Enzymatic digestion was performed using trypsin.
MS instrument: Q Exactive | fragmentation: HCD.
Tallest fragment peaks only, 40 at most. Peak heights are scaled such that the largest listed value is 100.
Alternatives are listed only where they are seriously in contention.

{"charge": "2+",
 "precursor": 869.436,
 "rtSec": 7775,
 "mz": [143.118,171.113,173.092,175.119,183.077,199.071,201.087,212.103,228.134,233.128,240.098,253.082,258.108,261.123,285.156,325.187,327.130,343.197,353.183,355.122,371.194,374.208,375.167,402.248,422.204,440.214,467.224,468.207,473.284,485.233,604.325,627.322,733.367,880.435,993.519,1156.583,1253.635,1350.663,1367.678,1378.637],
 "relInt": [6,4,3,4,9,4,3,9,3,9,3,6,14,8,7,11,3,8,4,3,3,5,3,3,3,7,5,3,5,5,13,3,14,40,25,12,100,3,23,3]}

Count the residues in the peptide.
A total of 15 residues.

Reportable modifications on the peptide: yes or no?
None to report.

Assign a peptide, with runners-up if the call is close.
EAGLNPYLFEMANIR (0.99)

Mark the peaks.
143.118 → internal-GL-CO
171.113 → internal-GL
173.092 → a2
175.119 → y1
183.077 → b2-H2O
201.087 → b2
212.103 → internal-NP
228.134 → internal-LN
233.128 → internal-PY-CO
240.098 → b3-H2O
258.108 → b3
261.123 → internal-PY
285.156 → internal-GLN
325.187 → internal-LNP
343.197 → a4
353.183 → b4-H2O
371.194 → b4
374.208 → internal-PYL
375.167 → internal-NPY
402.248 → y3
467.224 → b5-H2O
468.207 → b5-NH3
473.284 → y4
485.233 → b5
604.325 → y5
627.322 → y10²⁺
733.367 → y6
880.435 → y7
993.519 → y8
1156.583 → y9
1253.635 → y10
1350.663 → y11-NH3
1367.678 → y11

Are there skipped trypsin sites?
It has none.